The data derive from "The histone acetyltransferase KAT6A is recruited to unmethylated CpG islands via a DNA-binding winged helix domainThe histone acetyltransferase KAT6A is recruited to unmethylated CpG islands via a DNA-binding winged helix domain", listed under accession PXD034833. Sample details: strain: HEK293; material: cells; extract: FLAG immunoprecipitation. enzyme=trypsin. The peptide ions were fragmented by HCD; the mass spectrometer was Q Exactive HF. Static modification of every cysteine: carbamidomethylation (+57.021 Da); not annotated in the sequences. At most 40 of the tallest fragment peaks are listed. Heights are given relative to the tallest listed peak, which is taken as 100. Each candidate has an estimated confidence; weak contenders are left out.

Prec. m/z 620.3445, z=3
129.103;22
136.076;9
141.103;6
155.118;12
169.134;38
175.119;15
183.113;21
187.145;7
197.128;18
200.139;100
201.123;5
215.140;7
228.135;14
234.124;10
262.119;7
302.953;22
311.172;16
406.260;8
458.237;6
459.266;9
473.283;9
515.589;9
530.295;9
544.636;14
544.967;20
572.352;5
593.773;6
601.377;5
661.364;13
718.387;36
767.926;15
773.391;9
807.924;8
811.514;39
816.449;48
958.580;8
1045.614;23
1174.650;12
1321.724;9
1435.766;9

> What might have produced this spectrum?
NLPVNFESFPLKQVAR, 99%

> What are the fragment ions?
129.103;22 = unknown
136.076;9 = unknown
141.103;6 = unknown
155.118;12 = unknown
169.134;38 = int(PV-CO)
175.119;15 = y1
183.113;21 = unknown
187.145;7 = unknown
197.128;18 = int(PV)
200.139;100 = a2
201.123;5 = unknown
215.140;7 = unknown
228.135;14 = b2
234.124;10 = int(NF-CO)
262.119;7 = int(NF)
302.953;22 = unknown
311.172;16 = int(PVN)
406.260;8 = y7(2+)
458.237;6 = int(PVNF)
459.266;9 = unknown
473.283;9 = y4
515.589;9 = unknown
530.295;9 = unknown
544.636;14 = y14(3+)
544.967;20 = y14(3+)+i
572.352;5 = unknown
593.773;6 = unknown
601.377;5 = y5
661.364;13 = y11(2+)
718.387;36 = y12(2+)
767.926;15 = y13(2+)
773.391;9 = unknown
807.924;8 = unknown
811.514;39 = y7
816.449;48 = y14(2+)
958.580;8 = y8
1045.614;23 = y9
1174.650;12 = y10
1321.724;9 = y11
1435.766;9 = y12